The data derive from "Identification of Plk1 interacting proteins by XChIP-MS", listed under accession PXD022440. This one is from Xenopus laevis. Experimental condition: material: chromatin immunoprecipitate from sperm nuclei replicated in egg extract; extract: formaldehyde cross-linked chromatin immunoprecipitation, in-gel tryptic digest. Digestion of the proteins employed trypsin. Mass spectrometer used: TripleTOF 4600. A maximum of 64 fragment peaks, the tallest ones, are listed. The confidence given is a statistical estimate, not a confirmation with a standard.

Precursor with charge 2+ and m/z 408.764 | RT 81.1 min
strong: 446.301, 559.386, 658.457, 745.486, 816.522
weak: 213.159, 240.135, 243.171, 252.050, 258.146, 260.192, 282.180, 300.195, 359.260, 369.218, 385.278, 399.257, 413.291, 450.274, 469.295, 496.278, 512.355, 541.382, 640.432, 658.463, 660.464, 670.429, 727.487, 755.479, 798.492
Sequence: ASVLSVLK, 0.99
Calculated mass: 815.5117 Da
Matched intensity: 84%
Assigned peaks:
658.457	y6
559.386	y5
745.486	y7
816.522	p
446.301	y4
282.180	int SVL-H2O
240.135	b3-H2O
213.159	int VL
300.195	int SVL
359.260	y3
258.146	b3
727.487	y7-H2O
243.171	y2-NH3
541.382	y5-H2O
640.432	y6-H2O
670.429	b7